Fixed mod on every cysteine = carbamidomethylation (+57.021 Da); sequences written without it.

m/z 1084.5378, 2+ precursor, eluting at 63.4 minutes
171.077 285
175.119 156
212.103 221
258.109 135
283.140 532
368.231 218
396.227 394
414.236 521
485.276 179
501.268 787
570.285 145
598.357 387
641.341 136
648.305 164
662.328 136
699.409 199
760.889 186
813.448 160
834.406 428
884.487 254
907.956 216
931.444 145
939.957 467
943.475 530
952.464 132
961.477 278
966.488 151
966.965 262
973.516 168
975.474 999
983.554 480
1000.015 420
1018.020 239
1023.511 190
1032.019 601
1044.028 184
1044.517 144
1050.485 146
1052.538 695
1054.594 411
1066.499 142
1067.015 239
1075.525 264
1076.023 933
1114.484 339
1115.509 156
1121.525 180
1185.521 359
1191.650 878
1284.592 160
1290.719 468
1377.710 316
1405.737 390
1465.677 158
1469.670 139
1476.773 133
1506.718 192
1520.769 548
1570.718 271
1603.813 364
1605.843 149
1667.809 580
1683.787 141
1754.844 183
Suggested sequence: KVADALTNAVAHVDDM(+15.99)PNALS (99%)
Modified residues: oxidation on M16; Theoretical neutral mass: 2167.0579 Da; Matched intensity: 75%; Observed mass: 2167.061 Da
Peaks accounted for: 975.47 b19 2+; 1076.02 precursor-NH3 2+; 1191.65 b12; 501.27 y5; 1052.54 precursor-CH4SO 2+; 1032.02 b20 2+; 1667.81 b16; 1520.77 b15; 283.14 internal PNA; 414.24 b4; 983.55 b10; 1290.72 b13; 939.96 b18 2+; 834.41 b16 2+; 1054.59 b11; 396.23 b4-H2O; 1405.74 b14; 598.36 b6; 1603.81 b16-CH4SO; 1185.52 y11; 1114.48 y10; 1570.72 y15; 1075.53 precursor-H2O 2+; 966.97 b19-NH3 2+; 884.49 b9; 212.10 internal PN; 699.41 b7; 1506.72 y15-CH4SO; 1023.51 b20-NH3 2+; 760.89 b15 2+; 1754.84 y17; 1121.53 y11-CH4SO; 485.28 b5; 648.31 y6; 1284.59 y12; 813.45 b8; 1050.49 y10-CH4SO; 931.44 b18-NH3 2+; 1469.67 y14; 258.11 internal ADA

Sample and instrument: Sampled organism(s): Homo sapiens. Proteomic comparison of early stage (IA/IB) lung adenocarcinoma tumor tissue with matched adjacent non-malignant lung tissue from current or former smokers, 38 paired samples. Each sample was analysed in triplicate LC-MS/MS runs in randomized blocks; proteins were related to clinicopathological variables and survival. The sample: material: lung tissue; clinical group: adjacent non-malignant lung tissue; method: nanoLC-MS/MS, Q Exactive Plus, data-dependent, label-free. How were the ions fragmented? By HCD.